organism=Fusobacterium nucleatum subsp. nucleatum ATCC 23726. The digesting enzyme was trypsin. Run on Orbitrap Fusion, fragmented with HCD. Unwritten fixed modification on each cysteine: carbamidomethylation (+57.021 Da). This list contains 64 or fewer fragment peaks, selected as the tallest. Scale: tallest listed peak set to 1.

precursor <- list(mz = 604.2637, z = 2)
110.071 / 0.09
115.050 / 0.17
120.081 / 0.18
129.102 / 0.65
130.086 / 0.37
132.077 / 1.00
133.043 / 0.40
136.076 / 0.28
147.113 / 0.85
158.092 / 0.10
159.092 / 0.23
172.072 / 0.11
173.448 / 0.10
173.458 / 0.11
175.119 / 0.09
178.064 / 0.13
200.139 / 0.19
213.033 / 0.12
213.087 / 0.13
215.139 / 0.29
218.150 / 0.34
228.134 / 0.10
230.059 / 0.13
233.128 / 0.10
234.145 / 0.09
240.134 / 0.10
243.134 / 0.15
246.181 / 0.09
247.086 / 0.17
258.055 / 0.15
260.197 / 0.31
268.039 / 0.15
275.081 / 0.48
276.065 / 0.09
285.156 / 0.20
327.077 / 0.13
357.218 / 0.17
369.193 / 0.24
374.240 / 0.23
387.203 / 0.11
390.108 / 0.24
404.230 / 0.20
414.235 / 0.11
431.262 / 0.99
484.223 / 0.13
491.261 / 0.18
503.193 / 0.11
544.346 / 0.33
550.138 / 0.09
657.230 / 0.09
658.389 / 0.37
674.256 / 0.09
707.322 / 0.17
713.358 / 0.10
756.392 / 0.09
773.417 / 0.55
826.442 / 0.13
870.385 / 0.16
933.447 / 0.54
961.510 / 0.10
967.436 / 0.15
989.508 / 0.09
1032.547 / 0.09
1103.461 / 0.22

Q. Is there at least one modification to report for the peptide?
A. No.

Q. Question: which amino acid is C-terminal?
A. Lysine, symbol K.

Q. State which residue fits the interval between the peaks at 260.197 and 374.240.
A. The peaks are 114.043 apart, matching asparagine (N) with residue mass 114.043.

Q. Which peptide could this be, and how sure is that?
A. NCCDNLGNIK (prob. 0.99)

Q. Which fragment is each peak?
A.
m/z 431.262: y4+
m/z 147.113: y1+
m/z 129.102: y1-H2O+
m/z 773.417: y7+
m/z 933.447: y8+
m/z 275.081: b2+
m/z 133.043: Imm-C(cam)
m/z 130.086: y1-NH3+
m/z 658.389: y6+
m/z 544.346: y5+
m/z 260.197: y2+
m/z 390.108: int CDN
m/z 374.240: y3+
m/z 285.156: int NLG
m/z 200.139: int NL-CO
m/z 247.086: a2+
m/z 258.055: b2-NH3+
m/z 503.193: int CDNL
m/z 172.072: int GN
m/z 414.235: y4-NH3+
m/z 228.134: int NL
m/z 276.065: int CD
m/z 756.392: y7-NH3+
m/z 550.138: b4+

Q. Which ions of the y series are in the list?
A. y1, y2, y3, y4, y5, y6, y7 and y8.

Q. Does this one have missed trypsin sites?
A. Count: 0.

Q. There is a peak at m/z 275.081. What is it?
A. The ion observed at m/z 275.081 is b2+. It represents the first 2 residues (NC), charge 1+.

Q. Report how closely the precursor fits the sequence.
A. We calculate m/z 604.2633, so the error is +0.6 ppm.